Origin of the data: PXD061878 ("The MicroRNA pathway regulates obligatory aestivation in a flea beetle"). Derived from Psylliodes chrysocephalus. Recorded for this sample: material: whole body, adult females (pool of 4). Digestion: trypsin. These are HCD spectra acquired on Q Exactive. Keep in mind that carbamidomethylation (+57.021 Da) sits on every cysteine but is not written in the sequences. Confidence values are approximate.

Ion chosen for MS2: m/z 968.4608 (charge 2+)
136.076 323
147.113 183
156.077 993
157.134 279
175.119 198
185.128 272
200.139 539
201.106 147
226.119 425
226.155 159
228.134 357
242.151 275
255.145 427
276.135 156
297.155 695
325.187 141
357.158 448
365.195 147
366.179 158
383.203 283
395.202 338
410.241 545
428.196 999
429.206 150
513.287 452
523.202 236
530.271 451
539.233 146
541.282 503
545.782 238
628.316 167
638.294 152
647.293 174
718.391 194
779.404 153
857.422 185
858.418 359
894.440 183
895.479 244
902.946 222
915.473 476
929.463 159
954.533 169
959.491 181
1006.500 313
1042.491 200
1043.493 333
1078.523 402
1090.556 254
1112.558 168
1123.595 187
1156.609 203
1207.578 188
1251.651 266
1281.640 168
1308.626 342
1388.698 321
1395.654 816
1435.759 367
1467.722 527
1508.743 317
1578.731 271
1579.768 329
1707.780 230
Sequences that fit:
1) MPQALSTEYGNTLFQVH, 0.90
Modified residues: none | Elemental formula: C86H130N22O27S | Precursor mass error: -6.5 ppm | Intensity explained: 61% | Backbone bonds with an ion: 12 of 16 | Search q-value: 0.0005 | Species: Psylliodes chrysocephalus | Order taken from the database: P2-Q3, G10-L13
Marked peaks:
  136.08 imm. Y
  156.08 y1
  157.13 internal AL-28
  185.13 internal AL
  200.14 internal QV-28
  201.11 a2
  226.12 internal PQ
  228.13 internal QV
  255.15 y2
  276.14 internal FQ
  297.16 internal PQA
  357.16 b3
  365.20 y3-18
  366.18 y3-17
  383.20 y3
  410.24 internal PQAL
  428.20 b4
  513.29 a5
  530.27 y4
  541.28 b5
  628.32 b6
  894.44 y16-17(2+)
  902.95 y16(2+)
  915.47 y8
  1078.52 y9
  1207.58 y10
  1308.63 y11
  1395.65 y12
  1508.74 y13
  1579.77 y14